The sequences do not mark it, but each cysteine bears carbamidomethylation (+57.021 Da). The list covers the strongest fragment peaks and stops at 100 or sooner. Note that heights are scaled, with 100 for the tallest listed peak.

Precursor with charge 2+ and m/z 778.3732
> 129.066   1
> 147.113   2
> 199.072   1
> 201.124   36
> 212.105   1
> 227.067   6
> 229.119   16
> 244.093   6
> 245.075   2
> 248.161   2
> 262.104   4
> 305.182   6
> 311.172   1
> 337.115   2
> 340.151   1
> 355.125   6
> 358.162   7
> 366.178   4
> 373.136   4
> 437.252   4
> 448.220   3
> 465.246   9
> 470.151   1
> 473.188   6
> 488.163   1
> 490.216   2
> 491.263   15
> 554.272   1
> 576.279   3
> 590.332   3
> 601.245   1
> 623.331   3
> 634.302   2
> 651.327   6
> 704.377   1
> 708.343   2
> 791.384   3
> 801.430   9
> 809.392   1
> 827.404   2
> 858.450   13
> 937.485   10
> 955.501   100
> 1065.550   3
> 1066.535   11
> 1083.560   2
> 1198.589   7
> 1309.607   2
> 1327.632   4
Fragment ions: 955.50 -> y9, 201.12 -> a2, 229.12 -> b2, 491.26 -> y4, 858.45 -> y8, 1066.54 -> y10-NH3, 937.49 -> y9-H2O, 801.43 -> y7, 465.25 -> internal-PGPNV, 1198.59 -> y11, 358.16 -> b3, 227.07 -> internal-ED-H2O, 305.18 -> y3, 651.33 -> internal-PGPNVW, 473.19 -> b4, 244.09 -> internal-DQ, 355.13 -> internal-EDQ-H2O, 1327.63 -> y12, 373.14 -> internal-EDQ, 366.18 -> internal-PGPN, 1065.55 -> y10-H2O, 590.33 -> y5, 245.08 -> internal-ED, 147.11 -> y1, 248.16 -> y2, 1083.56 -> y10, 704.38 -> y6, 311.17 -> internal-PNV, 601.25 -> b5, 212.11 -> internal-PN, 340.15 -> b3-H2O, 554.27 -> internal-PNVWG
Putative peptide: DIEDQPGPNVWGTK
P(correct): 0.99
Modifications: none | Monoisotopic mass: 1554.7314 Da | Error: +0.3 ppm | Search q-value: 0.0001 | Measured neutral mass: 1554.732 Da | Stretches of unproven order: D1-I2

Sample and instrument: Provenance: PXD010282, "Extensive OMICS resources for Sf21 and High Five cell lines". The study's record names Spodoptera frugiperda and Trichoplusia ni. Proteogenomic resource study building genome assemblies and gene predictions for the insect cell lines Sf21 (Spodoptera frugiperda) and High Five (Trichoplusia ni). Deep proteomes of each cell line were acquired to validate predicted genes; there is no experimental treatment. Proteolytic enzyme: trypsin. Where isotope peaks gave a fragment's charge, it was converted to its singly charged m/z.